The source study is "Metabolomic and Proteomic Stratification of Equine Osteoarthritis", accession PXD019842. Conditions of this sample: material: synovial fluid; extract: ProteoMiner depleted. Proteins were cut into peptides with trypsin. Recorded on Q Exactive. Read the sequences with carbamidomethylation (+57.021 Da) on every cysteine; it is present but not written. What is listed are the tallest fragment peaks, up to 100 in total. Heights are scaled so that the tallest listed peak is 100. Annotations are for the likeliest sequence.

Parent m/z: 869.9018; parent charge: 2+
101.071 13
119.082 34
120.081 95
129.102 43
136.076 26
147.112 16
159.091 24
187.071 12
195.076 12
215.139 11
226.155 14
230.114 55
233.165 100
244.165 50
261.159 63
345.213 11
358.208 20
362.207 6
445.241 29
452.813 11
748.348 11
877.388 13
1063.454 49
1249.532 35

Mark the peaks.
147.11 = y1 +K, 244.17 = y2 +P, 358.21 = y3 +N, 445.24 = y4 +S, 748.35 = y7 +SSE, 877.39 = y8 +E, 1063.45 = y10 +GE, 1249.53 = y11 +W, 261.16 = b2 +FI, 362.21 = b3 +T, 129.10 = y1-H2O, 226.16 = y2-H2O, 233.17 = a2, 187.07 = GE internal, 215.14 = IT internal, 230.11 = TQ internal, 101.07 = imm Q, 120.08 = imm F, 159.09 = imm W

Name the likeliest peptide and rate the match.
FITQWGEESSESNPK
Match probability: 99%

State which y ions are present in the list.
y1, y2, y3, y4, y7, y8, y10 and y11.

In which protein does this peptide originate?
Precursor peptide (Q28390), residues 664 to 678 (not unique: other genes encoding it, 1).